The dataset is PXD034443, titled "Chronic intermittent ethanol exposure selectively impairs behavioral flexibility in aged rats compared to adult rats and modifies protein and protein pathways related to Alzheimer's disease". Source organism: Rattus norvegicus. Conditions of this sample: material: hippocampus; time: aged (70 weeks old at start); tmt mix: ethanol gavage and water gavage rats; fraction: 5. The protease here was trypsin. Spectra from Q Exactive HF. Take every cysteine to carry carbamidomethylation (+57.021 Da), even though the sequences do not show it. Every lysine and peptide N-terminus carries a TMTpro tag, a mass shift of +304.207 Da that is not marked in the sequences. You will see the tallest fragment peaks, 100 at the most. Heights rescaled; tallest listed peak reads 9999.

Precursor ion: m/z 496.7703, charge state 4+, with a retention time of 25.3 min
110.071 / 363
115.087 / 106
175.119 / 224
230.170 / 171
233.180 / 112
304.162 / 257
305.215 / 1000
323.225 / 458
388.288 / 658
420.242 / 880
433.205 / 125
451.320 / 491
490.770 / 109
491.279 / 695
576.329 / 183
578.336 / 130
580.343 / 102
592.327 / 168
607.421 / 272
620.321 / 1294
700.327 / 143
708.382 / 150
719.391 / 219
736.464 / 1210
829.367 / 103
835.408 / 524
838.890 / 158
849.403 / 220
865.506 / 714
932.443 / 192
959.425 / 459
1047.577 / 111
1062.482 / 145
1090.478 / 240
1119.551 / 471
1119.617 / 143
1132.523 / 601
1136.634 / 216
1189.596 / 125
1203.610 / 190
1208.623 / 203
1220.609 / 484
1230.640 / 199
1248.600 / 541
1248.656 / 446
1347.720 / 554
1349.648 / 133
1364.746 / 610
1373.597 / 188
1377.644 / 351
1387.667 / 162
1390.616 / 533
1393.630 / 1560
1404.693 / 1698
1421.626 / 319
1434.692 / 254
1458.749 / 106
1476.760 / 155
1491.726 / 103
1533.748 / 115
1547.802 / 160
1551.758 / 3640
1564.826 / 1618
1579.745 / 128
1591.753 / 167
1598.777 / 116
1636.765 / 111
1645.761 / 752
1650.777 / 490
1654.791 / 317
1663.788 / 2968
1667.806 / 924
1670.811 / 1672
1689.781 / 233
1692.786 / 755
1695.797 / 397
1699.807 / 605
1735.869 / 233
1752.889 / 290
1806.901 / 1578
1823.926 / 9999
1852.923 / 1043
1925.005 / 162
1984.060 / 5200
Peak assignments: y1 451.320, y2 607.421, y3 736.464, y4 865.506, y5++ 490.770, y6 1136.634, y8 1364.746, y10 1564.826, b1 420.242, b2 491.279, b3 620.321, b4 719.391, b7 1119.551, b8 1248.600, b9 1377.644, b10 1533.748, y6-NH3 1119.617, y7-NH3 1248.656, y8-NH3 1347.720, y9-NH3 1476.760, y10-NH3 1547.802, a3 592.327, a8 1220.609, a9 1349.648, precursor 1984.060, cleaved tag 305.215
Assignment: DAEVERDEERK, 99%
Calculated monoisotopic mass: 1983.0518 Da; Mass error: +0.1 ppm; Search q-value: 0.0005; Protein's organism: Rattus norvegicus; Order not shown by the fragments: none